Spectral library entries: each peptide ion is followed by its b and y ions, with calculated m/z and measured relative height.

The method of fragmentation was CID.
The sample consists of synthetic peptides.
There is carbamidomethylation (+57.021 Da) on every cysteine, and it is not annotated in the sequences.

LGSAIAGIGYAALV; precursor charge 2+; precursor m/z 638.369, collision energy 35
231.170 75 y2
302.207 38 y3
329.182 38 b4
373.245 57 y4
442.266 283 b5
513.303 189 b6
536.308 94 y5
570.325 151 b7
593.329 999 y6
683.409 924 b8
706.413 75 y7
740.430 57 b9
763.435 226 y8
834.472 547 y9
903.493 113 b10
947.556 38 y10
974.531 94 b11
1045.568 754 b12
1158.652 151 b13

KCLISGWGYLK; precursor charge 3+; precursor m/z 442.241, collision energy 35
130.602 30 y2++
147.113 40 y1
201.612 20 b3++
240.644 10 y4++
258.154 70 b4++
260.197 50 y2
289.133 10 b2
301.670 190 b5++
330.181 50 b6++
333.684 270 y5++
362.195 330 y6++
402.217 120 b3
405.711 500 y7++
423.260 999 y3
451.731 40 b8++
462.253 40 y8++
480.282 849 y4
515.301 440 b4
518.795 50 y9++
533.263 90 b9++
589.805 160 b10++
598.810 100 y10++
602.333 220 b5
659.354 190 b6
666.361 230 y5
723.382 180 y6
810.414 150 y7

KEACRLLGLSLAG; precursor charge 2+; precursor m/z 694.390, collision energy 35
258.145 20 b2
329.182 10 b3
347.193 30 y4
436.245 20 b7++
464.755 30 b8++
517.298 30 y6
521.297 190 b9++
564.813 270 b10++
621.355 629 b11++
630.382 30 y7
645.314 40 b5
656.874 999 b12++
743.466 20 y8
758.398 70 b6
871.482 300 b7
899.567 20 y9
928.503 60 b8
1041.587 220 b9
1059.598 30 y10
1128.619 30 b10
1130.635 90 y11
1241.703 10 b11
1259.678 100 y12

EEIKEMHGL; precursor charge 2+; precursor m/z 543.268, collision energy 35
189.123 110 y2
229.115 20 y4++
259.092 230 b2
315.161 20 b5++
326.182 390 y3
357.684 999 y6++
372.177 90 b3
380.681 30 b6++
414.226 779 y7++
449.210 380 b7++
457.223 270 y4
477.721 899 b8++
478.747 400 y8++
500.271 90 b4
586.265 300 y5
629.314 100 b5
714.360 390 y6
760.355 50 b6
827.444 400 y7
897.413 110 b7
954.435 50 b8
956.487 20 y8

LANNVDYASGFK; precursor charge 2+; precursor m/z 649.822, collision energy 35
294.181 20 y2
299.171 20 b3
351.203 50 y3
413.214 50 b4
438.235 150 y4
509.272 120 y5
512.283 230 b5
557.762 280 y10++
593.280 60 y11++
627.310 120 b6
672.335 160 y6
787.362 999 y7
790.373 30 b7
861.410 40 b8
886.430 240 y8
948.442 20 b9
1000.473 120 y9
1114.516 170 y10
1152.532 40 b11
1185.553 30 y11

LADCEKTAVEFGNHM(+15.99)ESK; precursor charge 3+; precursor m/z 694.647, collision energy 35
234.145 272 y2
300.155 68 b3
324.145 23 y5++
363.187 45 y3
381.166 68 y6++
409.689 114 b7++
445.208 45 b8++
460.186 45 b4
483.211 659 y8++
494.742 45 b9++
510.223 182 y4
547.732 91 y9++
559.263 114 b10++
589.229 204 b5
597.266 114 y10++
632.798 182 b11++
647.282 204 y5
661.308 68 b12++
683.309 522 y12++
717.324 68 b6
718.330 45 b13++
747.356 159 y13++
761.325 136 y6
786.859 136 b14++
811.878 136 y14++
818.371 477 b7
860.377 159 b15++
889.408 204 b8
891.893 114 y15++
924.898 999 b16++
949.406 885 y16++
965.415 295 y8
968.414 159 b17++
984.925 91 y17++
988.477 227 b9
1094.457 159 y9
1117.519 340 b10
1193.526 45 y10
1264.588 45 b11

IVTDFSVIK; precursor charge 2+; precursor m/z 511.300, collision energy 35
213.160 300 b2
260.197 10 y2
314.207 30 b3
405.224 30 y7++
429.234 20 b4
446.297 50 y4
593.366 40 y5
708.393 60 y6
809.440 999 y7
875.487 20 b8
908.509 40 y8

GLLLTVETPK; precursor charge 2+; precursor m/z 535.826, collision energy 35
171.113 60 b2
244.166 120 y2
284.197 420 b3
345.213 639 y3
394.232 20 y7++
397.281 390 b4
450.774 380 y8++
474.256 290 y4
498.329 310 b5
507.316 220 y9++
573.324 410 y5
597.397 180 b6
674.372 999 y6
726.440 500 b7
787.456 649 y7
827.487 170 b8
900.540 250 y8
924.540 30 b9

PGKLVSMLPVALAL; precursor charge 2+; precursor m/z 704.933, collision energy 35
283.176 60 b3
316.223 30 y3
357.204 30 b7++
387.260 30 y4
396.261 70 b4
462.273 50 b9++
486.329 30 y5
495.329 310 b5
511.807 30 b10++
547.326 270 b11++
582.361 380 b6
583.381 929 y6
603.868 509 b12++
627.896 30 y12++
639.386 999 b13++
656.407 150 y13++
696.465 420 y7
713.401 310 b7
826.486 859 b8
827.506 330 y8
914.538 170 y9
923.538 20 b9
1013.606 30 y10
1022.607 230 b10
1093.644 180 b11
1126.690 10 y11
1206.728 120 b12

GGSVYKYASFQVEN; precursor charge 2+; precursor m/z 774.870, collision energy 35
262.103 90 y2
301.151 20 b4
361.172 80 y3
464.214 70 b5
489.230 310 y4
592.309 150 b6
594.788 100 b11++
624.798 60 y10++
636.299 180 y5
644.322 509 b12++
674.333 60 y11++
708.843 559 b13++
717.849 60 y12++
723.331 330 y6
746.359 60 y13++
755.372 160 b7
794.368 70 y7
826.409 999 b8
913.441 430 b9
957.431 160 y8
1060.510 929 b10
1085.526 60 y9
1188.568 440 b11
1248.589 170 y10
1287.637 519 b12

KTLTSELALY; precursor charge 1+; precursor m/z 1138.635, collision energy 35
660.356 40 b6
773.440 140 b7
844.477 360 b8
957.562 999 b9

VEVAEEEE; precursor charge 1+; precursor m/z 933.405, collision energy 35
328.187 20 b3
399.224 20 b4
406.146 10 y3
528.266 150 b5
535.188 80 y4
606.225 110 y5
657.309 300 b6
705.294 190 y6
786.352 999 b7